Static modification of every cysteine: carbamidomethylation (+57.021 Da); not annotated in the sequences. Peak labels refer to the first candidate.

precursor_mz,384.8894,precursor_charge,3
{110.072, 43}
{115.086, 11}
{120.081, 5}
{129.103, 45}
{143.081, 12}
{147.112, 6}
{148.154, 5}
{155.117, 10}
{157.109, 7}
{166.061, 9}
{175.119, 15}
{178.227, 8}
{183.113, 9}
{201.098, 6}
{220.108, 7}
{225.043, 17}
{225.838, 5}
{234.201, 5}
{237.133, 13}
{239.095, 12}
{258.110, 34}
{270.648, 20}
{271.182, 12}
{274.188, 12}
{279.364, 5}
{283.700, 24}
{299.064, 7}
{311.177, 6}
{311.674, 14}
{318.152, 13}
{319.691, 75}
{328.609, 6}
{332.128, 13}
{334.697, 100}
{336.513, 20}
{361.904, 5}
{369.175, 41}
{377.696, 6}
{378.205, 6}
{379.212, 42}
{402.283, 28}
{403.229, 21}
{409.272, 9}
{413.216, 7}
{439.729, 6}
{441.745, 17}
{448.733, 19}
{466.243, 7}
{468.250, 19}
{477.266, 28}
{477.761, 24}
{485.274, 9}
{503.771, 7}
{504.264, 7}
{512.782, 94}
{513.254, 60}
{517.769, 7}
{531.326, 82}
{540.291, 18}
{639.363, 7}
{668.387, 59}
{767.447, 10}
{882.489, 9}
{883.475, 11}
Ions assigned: 147.112 y1, 402.283 y3, 531.326 y4, 668.387 y5, 334.697 y5^2, 767.447 y6, 882.489 y7, 441.745 y7^2, 477.266 y8^2, 512.782 y9^2, 485.274 b5, 311.674 b6^2, 503.771 b9^2, 129.103 y1-H2O, 504.264 y9-NH3^2, 183.113 b2-NH3, 369.175 b4-NH3, 468.250 b5-NH3, 379.212 precursor-NH3^3, 115.086 internal-AA-CO, 143.081 internal-AA, 237.133 internal-VH, 258.110 internal-AAD, 110.072 immonium H
Proposed sequence: KAADVHEVRK
Match confidence: 0.99
PTMs: none; Monoisotopic mass: 1151.6411 Da; Share of listed intensity explained: 58%; Species: Mus musculus

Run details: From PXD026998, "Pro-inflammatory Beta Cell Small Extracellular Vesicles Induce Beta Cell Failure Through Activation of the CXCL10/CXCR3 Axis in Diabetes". The sample analysed here came from Mus musculus. Recorded for this sample: strain: MIN6; material: small extracellular vesicles from beta cells. Digested with trypsin. Mass spectrometer: Orbitrap Fusion Lumos. Fragmentation method: HCD.